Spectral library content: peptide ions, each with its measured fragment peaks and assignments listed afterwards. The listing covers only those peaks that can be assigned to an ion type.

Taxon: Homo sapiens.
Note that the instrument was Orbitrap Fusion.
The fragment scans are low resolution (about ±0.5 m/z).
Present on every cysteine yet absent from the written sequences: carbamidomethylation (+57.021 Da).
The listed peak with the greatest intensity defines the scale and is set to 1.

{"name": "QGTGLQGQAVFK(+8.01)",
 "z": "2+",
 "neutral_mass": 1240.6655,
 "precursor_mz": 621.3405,
 "peakList": [[120.10,0.30,"imm(F)"],[137.09,0.58,"y1-H2O"],[155.08,0.44,"y1"],[167.99,0.20,"b2-H2O"],[186.06,0.24,"b2"],[269.06,0.13,"b3-H2O"],[270.11,0.29,"b3-NH3"],[284.19,0.20,"y2-H2O"],[302.15,1.00,"y2"],[327.01,0.67,"b4-NH3"],[401.25,0.30,"y3"],[439.21,0.22,"b5-H2O"],[472.30,0.32,"y4"],[568.21,0.11,"b6-NH3"],[600.38,0.11,"y5"],[612.45,0.46,"prec-H2O²⁺"],[657.35,0.77,"y6"],[658.35,0.35,"y6+i"],[752.31,0.19,"b8-H2O"],[768.36,0.52,"y7-NH3"],[769.31,0.25,"y7-NH3+i"],[785.39,0.52,"y7"],[786.39,0.26,"y7+i"],[823.33,0.30,"b9-H2O"],[898.42,0.21,"y8"],[922.44,0.27,"b10-H2O"],[923.49,0.17,"b10-H2O+i"],[955.42,0.18,"y9"],[1113.51,0.11,"y11"]]}
ID confidence: 99%